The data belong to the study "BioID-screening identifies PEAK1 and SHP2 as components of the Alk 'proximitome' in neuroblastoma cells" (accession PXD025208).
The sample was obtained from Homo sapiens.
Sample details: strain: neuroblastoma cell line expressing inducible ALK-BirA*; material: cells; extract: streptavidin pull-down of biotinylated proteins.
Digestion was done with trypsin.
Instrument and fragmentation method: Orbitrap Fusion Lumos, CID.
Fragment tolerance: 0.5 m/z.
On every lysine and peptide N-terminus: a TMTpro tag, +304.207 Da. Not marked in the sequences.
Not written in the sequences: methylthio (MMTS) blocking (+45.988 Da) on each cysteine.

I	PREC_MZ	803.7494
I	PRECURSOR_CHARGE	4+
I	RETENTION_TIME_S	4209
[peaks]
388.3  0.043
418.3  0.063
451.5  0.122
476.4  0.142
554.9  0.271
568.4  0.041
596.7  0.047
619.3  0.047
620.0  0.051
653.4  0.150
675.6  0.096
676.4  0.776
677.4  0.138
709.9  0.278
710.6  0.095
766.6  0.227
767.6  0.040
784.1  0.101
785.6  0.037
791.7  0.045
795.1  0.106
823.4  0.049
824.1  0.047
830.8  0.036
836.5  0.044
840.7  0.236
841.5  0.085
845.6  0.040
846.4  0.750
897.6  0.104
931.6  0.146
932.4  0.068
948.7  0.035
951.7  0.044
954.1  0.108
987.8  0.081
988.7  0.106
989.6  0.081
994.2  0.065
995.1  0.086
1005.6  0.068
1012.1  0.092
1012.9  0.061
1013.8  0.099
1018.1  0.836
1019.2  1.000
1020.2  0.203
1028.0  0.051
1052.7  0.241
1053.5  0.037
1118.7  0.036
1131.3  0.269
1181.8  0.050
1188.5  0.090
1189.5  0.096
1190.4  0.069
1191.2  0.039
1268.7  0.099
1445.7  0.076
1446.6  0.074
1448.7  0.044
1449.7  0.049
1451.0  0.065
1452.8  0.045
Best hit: IKTPSGLLINSELEKPQK [confident]
Monoisotopic mass: 3210.9698 Da | Error: -0.4 ppm | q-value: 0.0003 | Taxon: Homo sapiens | Observed mass: 3210.968 Da | Residues whose order the peaks leave open: P4-S5, G6-L7, S11-E12, L13-E14, P16-Q17
Labelled peaks:
418.3,b1
451.5,y1
476.4,b3^2
554.9,y4^2
568.4,b5^2
653.4,b7^2
676.4,y3
677.4,y3 M+1
709.9,b8^2
766.6,b9^2
784.1,y8^2
846.4,b15^3
897.6,y10^2
931.6,b12^2
951.7,b3
954.1,y11^2
1052.7,b14^2
1118.7,b5-17
1131.3,y15^2
1181.8,y16^2
1268.7,b15^2